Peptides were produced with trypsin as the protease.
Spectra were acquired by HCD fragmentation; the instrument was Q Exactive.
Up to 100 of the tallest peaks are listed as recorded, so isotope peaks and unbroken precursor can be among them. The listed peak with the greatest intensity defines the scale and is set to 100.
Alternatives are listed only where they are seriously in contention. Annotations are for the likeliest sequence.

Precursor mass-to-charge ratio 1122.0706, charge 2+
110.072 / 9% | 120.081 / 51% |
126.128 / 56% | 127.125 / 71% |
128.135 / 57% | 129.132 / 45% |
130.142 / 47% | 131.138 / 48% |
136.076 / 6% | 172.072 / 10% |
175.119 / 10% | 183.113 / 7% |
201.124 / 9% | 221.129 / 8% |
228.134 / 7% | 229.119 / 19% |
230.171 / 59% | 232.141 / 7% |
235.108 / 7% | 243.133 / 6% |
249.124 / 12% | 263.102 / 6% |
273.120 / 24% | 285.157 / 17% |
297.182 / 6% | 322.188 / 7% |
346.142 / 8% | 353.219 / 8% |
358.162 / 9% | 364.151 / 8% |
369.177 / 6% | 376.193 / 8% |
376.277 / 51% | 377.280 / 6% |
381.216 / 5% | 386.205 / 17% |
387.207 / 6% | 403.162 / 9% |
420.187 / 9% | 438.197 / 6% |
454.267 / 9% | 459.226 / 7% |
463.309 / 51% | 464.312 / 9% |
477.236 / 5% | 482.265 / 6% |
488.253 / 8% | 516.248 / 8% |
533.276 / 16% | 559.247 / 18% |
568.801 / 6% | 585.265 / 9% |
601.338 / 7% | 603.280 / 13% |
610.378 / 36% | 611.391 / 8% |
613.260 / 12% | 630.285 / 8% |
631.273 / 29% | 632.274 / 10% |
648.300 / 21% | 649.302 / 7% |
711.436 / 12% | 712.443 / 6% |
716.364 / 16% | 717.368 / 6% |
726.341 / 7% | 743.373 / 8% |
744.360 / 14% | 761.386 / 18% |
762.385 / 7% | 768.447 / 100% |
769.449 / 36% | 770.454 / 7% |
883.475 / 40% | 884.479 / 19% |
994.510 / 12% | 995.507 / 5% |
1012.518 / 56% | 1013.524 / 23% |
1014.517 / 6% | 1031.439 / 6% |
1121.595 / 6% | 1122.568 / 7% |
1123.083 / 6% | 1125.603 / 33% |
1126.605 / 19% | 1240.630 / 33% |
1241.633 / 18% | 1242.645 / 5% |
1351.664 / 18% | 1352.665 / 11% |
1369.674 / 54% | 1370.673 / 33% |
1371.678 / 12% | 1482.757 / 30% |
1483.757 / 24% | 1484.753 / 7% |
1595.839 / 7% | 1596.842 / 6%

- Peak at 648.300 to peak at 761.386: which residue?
  The separation is 113.086, consistent with leucine or isoleucine (L/I) at residue mass 113.084.

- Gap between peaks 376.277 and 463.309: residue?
  The separation is 87.032, consistent with serine (S) at residue mass 87.032.

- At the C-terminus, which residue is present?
  Lysine, written K.

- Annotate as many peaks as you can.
  120.081 immonium F; 126.128 reporter; 127.125 reporter; 128.135 reporter; 129.132 reporter; 130.142 reporter; 131.138 reporter; 172.072 GN internal; 201.124 a(2); 221.129 FT-CO internal; 228.134 NL internal; 229.119 b(2); 230.171 whole tag; 235.108 FS internal; 243.133 IE internal; 249.124 FT internal; 263.102 DF internal; 273.120 TGN internal; 285.157 GNL internal; 346.142 DFT-H2O internal; 358.162 IED internal; 364.151 DFT internal; 376.277 y(1); 377.280 y(1) M+1; 386.205 TGNL internal; 387.207 TGNL internal M+1; 420.187 FTGN internal; 459.226 b(4)-H2O; 463.309 y(2); 464.312 y(2) M+1; 477.236 b(4); 516.248 b(5)-H2O; 610.378 y(3); 630.285 b(6)-H2O; 631.273 b(6)-NH3; 632.274 b(6)-NH3 M+1; 648.300 b(6); 649.302 b(6) M+1; 743.373 b(7)-H2O; 744.360 b(7)-NH3; 761.386 b(7); 762.385 b(7) M+1; 768.447 y(5); 769.449 y(5) M+1; 770.454 y(5) M+2; 883.475 y(6); 884.479 y(6) M+1; 994.510 y(7)-H2O; 995.507 y(7)-H2O M+1; 1012.518 y(7); 1013.524 y(7) M+1; 1125.603 y(8); 1126.605 y(8) M+1; 1240.630 y(9); 1241.633 y(9) M+1; 1242.645 y(9) M+2; 1351.664 y(10)-H2O; 1352.665 y(10)-H2O M+1; 1369.674 y(10); 1370.673 y(10) M+1; 1371.678 y(10) M+2; 1482.757 y(11); 1483.757 y(11) M+1; 1484.753 y(11) M+2; 1595.839 y(12); 1596.842 y(12) M+1

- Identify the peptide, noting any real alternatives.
  LDFTGNLIEDIEDGTFSK[TMT6plex]
Chance of being right: 99%

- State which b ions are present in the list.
  b2, b4, b6 and b7.

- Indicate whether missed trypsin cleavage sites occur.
  The peptide contains none.